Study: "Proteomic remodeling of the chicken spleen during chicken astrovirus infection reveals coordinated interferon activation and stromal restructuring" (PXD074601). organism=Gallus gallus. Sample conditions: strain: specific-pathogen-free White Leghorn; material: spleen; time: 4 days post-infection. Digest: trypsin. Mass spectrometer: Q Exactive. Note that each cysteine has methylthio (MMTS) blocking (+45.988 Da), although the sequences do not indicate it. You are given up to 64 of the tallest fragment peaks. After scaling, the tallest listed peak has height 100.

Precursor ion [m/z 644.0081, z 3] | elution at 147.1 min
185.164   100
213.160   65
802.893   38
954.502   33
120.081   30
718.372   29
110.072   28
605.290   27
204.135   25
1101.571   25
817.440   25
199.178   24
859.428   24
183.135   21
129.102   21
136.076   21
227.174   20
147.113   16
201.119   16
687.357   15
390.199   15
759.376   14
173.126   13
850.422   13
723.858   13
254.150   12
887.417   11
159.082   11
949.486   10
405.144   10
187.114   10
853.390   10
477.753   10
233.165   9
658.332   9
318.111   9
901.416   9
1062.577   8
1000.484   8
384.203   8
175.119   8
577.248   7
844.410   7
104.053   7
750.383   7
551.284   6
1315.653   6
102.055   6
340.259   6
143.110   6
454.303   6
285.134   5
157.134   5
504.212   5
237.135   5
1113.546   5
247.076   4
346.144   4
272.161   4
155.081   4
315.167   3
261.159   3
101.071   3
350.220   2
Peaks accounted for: 147.113: y1 +K | 204.135: y2 +G | 390.199: y4 +GE | 605.290: y6 +SQ | 718.372: y7 +I | 817.440: y8 +V | 954.502: y9 +H | 477.753: y9^2 | 1101.571: y10 +F | 551.284: y10^2 | 1315.653: y12 +DV | 658.332: y12^2 | 723.858: y13^2 +M | 759.376: y14^2 +A | 802.893: y15^2 +S | 859.428: y16^2 +L | 213.160: b2 +VL | 129.102: y1-H2O | 315.167: y3-H2O | 850.422: y16-H2O^2 | 185.164: a2 | 227.174: int. LL | 237.135: int. HV | 247.076: int. MD | 254.150: int. LSA-H2O | 272.161: int. LSA | 285.134: int. FH | 318.111: int. AMD | 346.144: int. MDV | 350.220: int. HVI | 384.203: int. VFH | 405.144: int. SAMD | 101.071: imm. Q | 102.055: imm. E | 104.053: imm. M | 110.072: imm. H | 120.081: imm. F
Interpretation: VLLSAMDVFHVISQGEGK
Chance of being right: 0.99
Lower-ranked matches: n/a
Modified residues: none
Elemental formula: C86H140N22O26S
Mass error: -0.3 ppm
Intensity explained: 72%
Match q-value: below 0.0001
Source protein: WDFY family member 4 (WDFY4, A0A8V0Z5Y1)
Protein's organism: Gallus gallus
Measured neutral mass: 1929.002 Da
Residues the ladder does not order: V1-L2, D7-V8, S13-Q14, G15-E16